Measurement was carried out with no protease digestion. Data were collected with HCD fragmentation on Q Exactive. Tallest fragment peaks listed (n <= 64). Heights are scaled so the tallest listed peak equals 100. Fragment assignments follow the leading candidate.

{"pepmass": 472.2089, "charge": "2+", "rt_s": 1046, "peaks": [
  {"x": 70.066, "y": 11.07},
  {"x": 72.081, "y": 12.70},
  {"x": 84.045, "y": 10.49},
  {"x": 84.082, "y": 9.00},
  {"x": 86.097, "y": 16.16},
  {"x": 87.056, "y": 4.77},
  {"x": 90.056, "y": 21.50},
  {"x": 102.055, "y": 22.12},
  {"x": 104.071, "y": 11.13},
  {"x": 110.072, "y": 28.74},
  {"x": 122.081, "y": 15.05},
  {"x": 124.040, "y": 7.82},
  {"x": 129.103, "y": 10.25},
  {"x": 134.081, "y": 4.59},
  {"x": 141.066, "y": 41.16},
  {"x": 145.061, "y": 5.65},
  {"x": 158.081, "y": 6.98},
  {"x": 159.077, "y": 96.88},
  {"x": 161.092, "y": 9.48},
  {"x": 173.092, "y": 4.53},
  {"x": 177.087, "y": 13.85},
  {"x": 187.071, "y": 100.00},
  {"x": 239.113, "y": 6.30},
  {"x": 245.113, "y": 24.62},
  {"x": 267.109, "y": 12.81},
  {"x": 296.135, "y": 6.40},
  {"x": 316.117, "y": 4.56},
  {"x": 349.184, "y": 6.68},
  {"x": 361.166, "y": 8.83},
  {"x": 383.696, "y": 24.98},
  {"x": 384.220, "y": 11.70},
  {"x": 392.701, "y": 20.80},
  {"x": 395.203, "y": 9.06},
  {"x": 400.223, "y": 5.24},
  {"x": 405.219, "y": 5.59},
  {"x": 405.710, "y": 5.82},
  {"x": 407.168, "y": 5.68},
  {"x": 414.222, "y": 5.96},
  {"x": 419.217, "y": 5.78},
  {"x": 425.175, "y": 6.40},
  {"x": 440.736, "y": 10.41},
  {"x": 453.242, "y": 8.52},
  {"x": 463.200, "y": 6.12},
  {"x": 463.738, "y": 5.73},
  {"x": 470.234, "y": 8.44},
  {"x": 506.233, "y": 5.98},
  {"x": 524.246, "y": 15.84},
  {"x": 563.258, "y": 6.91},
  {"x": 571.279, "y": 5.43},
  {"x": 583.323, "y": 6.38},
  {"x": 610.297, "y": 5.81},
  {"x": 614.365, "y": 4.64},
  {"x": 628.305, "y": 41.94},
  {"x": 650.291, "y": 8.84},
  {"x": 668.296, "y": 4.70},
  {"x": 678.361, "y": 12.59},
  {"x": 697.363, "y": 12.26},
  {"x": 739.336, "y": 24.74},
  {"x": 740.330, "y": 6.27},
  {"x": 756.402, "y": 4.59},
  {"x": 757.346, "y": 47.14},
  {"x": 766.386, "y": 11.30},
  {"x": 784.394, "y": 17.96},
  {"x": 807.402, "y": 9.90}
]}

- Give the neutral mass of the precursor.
  942.403 Da, the result of (m/z minus 1.00728) times 2.

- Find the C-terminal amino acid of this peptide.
  That is alanine (A).

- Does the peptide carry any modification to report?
  None to report.

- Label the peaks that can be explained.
  72.081: imm. V; 84.045: imm. E-H2O; 90.056: y1; 102.055: imm. E; 110.072: imm. H; 145.061: internal GS; 159.077: a2; 177.087: y2; 187.071: b2; 239.113: internal TH; 296.135: internal GTH; 316.117: b3; 395.203: internal GTHV; 425.175: internal EGTH; 463.200: precursor-H2O 2+; 470.234: y5; 571.279: y6; 610.297: y7-H2O; 628.305: y7; 739.336: y8-H2O; 757.346: y8

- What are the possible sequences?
  GEEGTHVGSA
P(correct): 98%
Other candidates: nothing close

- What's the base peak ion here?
  What appears at m/z 187.071 is b2, namely the first 2 residues (GE), charge 1+.

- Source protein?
  2-oxoisovalerate dehydrogenase subunit alpha, mitochondrial (BCKDHA, P12694), residues 136 to 145.

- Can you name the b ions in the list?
  b2 and b3.